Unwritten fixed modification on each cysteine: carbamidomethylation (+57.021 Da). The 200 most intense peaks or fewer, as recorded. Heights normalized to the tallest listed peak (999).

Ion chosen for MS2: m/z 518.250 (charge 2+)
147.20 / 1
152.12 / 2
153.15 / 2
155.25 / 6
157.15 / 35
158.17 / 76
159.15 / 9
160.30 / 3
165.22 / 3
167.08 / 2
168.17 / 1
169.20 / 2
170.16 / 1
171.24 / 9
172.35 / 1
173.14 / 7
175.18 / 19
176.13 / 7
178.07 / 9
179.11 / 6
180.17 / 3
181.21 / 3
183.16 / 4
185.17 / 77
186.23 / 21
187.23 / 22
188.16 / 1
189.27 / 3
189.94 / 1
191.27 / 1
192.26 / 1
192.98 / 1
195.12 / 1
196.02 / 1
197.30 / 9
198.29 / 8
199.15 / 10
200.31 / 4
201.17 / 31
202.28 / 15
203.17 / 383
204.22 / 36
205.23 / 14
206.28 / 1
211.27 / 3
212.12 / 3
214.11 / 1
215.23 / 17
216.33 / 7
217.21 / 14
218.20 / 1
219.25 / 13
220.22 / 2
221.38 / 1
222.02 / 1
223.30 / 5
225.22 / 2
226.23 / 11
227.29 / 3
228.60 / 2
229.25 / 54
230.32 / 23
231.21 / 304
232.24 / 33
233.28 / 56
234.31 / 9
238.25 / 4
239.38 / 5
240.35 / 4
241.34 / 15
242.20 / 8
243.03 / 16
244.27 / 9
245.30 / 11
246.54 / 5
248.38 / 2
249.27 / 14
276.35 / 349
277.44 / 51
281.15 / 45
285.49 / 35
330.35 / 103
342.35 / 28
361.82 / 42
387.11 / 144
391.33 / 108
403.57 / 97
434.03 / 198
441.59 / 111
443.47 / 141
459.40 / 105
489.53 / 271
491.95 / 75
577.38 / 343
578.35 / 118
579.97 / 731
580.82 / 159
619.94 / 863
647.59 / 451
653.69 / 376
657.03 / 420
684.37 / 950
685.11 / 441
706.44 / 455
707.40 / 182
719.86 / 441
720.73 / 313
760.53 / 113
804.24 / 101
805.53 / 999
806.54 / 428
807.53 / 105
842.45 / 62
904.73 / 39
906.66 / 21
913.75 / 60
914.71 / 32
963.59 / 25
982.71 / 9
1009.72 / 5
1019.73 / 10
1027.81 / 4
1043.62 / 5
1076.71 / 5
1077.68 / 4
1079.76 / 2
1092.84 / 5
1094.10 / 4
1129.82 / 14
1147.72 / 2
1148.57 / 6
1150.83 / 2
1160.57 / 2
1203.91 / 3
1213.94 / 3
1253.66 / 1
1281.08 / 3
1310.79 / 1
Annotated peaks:
y2 +TR 276.35
y3 +D 391.33
y4 +W 577.38
y5 +E 706.44
y6 +V 805.53
y6++ 403.57
b2 +MV 231.21
b3 +V 330.35
b4 +E 459.40
b6 +WD 760.53
y1-H2O 157.15
y1-NH3 158.17
a2 203.17
y4 13C 578.35
y5 13C 707.40
y6 13C 806.54
Possible identities: {"MVVEWDTR": "high"}
Theoretical neutral mass: 1034.4855 Da; Explained intensity: 36%; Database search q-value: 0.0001; Precursor neutral mass: 1034.485 Da; Residues whose order the peaks leave open: M1-V2, T7-R8

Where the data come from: The digest was prepared with trypsin. Mass spectrometer: LTQ Orbitrap Velos. Fragment masses are of low resolution, good to about 0.5 m/z.